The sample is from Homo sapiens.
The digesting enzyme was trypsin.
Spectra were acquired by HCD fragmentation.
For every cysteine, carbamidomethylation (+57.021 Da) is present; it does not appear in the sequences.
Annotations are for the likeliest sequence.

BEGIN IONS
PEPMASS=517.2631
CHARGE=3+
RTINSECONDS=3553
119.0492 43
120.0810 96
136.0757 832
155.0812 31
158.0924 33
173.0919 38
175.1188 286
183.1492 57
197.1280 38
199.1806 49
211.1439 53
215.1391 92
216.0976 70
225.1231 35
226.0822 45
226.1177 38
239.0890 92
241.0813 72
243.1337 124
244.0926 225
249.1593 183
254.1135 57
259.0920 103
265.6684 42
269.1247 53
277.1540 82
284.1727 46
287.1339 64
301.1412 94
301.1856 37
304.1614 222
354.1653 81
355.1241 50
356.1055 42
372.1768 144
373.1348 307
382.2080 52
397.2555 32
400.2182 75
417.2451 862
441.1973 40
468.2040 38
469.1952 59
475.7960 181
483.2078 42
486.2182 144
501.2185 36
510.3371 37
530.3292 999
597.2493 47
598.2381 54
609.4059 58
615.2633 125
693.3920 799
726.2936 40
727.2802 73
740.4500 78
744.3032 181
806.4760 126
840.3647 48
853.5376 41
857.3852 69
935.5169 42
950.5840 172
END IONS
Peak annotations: 136.0757 (Y immonium) | 158.0924 (y1-NH3) | 175.1188 (y1) | 215.1391 (int(EL-CO)) | 216.0976 (a2) | 225.1231 (int(EL-H2O)) | 226.0822 (b2-H2O) | 241.0813 (int(EE-H2O)) | 243.1337 (int(EL)) | 244.0926 (b2) | 249.1593 (int(LY-CO)) | 259.0920 (int(EE)) | 265.6684 (y4^2) | 277.1540 (int(LY)) | 287.1339 (y2-NH3) | 304.1614 (y2) | 354.1653 (int(EEL-H2O)) | 355.1241 (b3-H2O) | 356.1055 (b3-NH3) | 372.1768 (int(EEL)) | 373.1348 (b3) | 400.2182 (y3-NH3) | 417.2451 (y3) | 468.2040 (b4-H2O) | 469.1952 (b4-NH3) | 486.2182 (b4) | 501.2185 (int(EELE)) | 530.3292 (y4) | 597.2493 (b5-H2O) | 598.2381 (b5-NH3) | 615.2633 (b5) | 693.3920 (y5) | 726.2936 (b6-H2O) | 727.2802 (b6-NH3) | 744.3032 (b6) | 806.4760 (y6) | 840.3647 (b7-NH3) | 857.3852 (b7) | 935.5169 (y7)
First choice: NEELEELYLLER
ID confidence: very high, 99%
Other candidates: none found
Modified residues: none
Mass error: +0.2 ppm
Intensity explained: 82%
Backbone bonds with an ion: 10 of 11
Species: Homo sapiens
Measured neutral mass: 1548.767 Da
Stretches of unproven order: N1-E2